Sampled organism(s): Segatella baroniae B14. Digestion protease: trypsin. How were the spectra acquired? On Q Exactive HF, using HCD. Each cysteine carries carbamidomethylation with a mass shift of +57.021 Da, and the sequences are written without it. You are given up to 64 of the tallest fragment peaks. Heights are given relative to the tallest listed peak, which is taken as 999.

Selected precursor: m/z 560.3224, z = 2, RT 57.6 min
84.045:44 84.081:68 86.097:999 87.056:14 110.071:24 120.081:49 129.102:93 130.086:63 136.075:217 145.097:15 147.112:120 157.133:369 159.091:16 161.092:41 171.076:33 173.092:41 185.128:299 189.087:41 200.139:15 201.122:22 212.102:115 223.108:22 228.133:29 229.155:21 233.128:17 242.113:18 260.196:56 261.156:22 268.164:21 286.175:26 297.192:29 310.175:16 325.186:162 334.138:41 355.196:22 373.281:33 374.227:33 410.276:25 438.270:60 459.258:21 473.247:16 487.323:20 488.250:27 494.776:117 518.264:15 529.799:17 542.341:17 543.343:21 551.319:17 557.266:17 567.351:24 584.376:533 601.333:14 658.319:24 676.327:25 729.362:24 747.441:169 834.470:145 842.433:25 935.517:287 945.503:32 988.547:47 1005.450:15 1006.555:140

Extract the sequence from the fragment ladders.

The neutral mass calculated from the precursor m/z 560.3224 and charge 2+ is 1118.630 Da.

y series (read from the C-terminus; start 19.018, water plus a proton):
y1 147.112: +128.094 = K
y2 260.196: +113.084 = L/I
y3 373.281: +113.085 = L/I
y4 487.323: +114.042 = N
y5 584.376: +97.053 = P
y6 747.441: +163.065 = Y
y7 834.470: +87.029 = S
y8 935.517: +101.047 = T
y9 1006.555: +71.038 = A
From the last y ion to the whole peptide (MH+): 113.08 = L/I

Take a proton (1.007) as the start and read the b series from the N-terminus:
b2 185.128: +184.121 = possibly A + L/I
b3 286.175: +101.047 = T

Sequence matched: IATSYPNILK (theoretical mass 1118.634 Da). Telling L from I takes more than these masses.

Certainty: very high
Annotated peaks: immonium K-NH3 (84.08); immonium L/I (86.10); immonium N (87.06); y1-H2O (129.10); y1-NH3 (130.09); immonium Y (136.08); int AT-CO (145.10); y1 (147.11); a2 (157.13); int TS-CO (161.09); int TS-H2O (171.08); int AT (173.09); b2 (185.13); int TS (189.09); int NI-CO (200.14); int PN (212.10); int NI (228.13); y2 (260.20); b3-H2O (268.16); b3 (286.18); int PNI (325.19); b4-H2O (355.20); y3 (373.28); y6++ (374.23); int PNIL (438.27); y8-H2O++ (459.26); y4 (487.32); int YPNI (488.25); y9-H2O++ (494.78); b5-H2O (518.26); precursor-H2O++ (551.32); y5-NH3 (567.35); y5 (584.38); b7-H2O (729.36); y6 (747.44); y7 (834.47); b8-H2O (842.43); y8 (935.52); y9-H2O (988.55); y9 (1006.56)